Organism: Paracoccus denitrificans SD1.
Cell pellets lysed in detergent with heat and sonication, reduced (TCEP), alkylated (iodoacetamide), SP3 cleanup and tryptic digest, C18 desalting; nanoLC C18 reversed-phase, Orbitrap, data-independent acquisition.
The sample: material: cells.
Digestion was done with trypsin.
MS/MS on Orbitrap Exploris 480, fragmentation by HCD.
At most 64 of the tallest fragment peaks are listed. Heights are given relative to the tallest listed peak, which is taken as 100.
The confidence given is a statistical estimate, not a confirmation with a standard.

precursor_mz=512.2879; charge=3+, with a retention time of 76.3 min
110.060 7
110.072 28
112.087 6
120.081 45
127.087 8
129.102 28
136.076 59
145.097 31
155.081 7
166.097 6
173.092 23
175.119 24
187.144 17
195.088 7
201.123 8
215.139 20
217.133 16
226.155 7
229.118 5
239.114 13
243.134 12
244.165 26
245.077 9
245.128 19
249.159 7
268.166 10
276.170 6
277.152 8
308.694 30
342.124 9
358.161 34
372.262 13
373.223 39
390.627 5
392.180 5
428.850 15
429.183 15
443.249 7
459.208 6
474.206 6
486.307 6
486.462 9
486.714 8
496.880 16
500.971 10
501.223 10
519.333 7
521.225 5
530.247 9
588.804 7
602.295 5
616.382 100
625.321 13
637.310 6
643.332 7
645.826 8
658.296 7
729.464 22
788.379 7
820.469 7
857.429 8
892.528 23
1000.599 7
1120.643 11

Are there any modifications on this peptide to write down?
No, none.

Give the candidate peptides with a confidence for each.
ATLEDIYLPFKPK - firm, 99%

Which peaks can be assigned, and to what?
ion	m/z
y(2)	244.17
y(3)	372.26
y(4)	519.33
y(5)	616.38
y(5)^2+	308.69
y(6)	729.46
y(7)	892.53
y(9)	1120.64
b(2)	173.09
b(5)	530.25
b(6)	643.33
y(1)-H2O	129.10
y(2)-H2O	226.16
b(2)-H2O	155.08
b(3)-H2O	268.17
b(6)-H2O	625.32
b(7)-H2O	788.38
a(2)	145.10
internal TL-CO	187.14
internal DI-CO	201.12
internal TL	215.14
internal PF-CO	217.13
internal DI	229.12
internal LE	243.13
internal ED	245.08
internal PF	245.13
internal IY-CO	249.16
internal FK	276.17
internal IY	277.15
internal LED	358.16
internal PFK	373.22
internal DIY	392.18
internal TLED	459.21
internal LPFK	486.31
internal EDIY	521.23
Imm-F	120.08
Imm-Y	136.08

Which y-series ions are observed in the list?
y2, y3, y4, y5, y6, y7 and y9.

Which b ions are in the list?
b2, b5 and b6.

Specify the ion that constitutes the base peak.
Ion y(5) is the peak at m/z 616.382: the last 5 residues (PFKPK), charge 1+.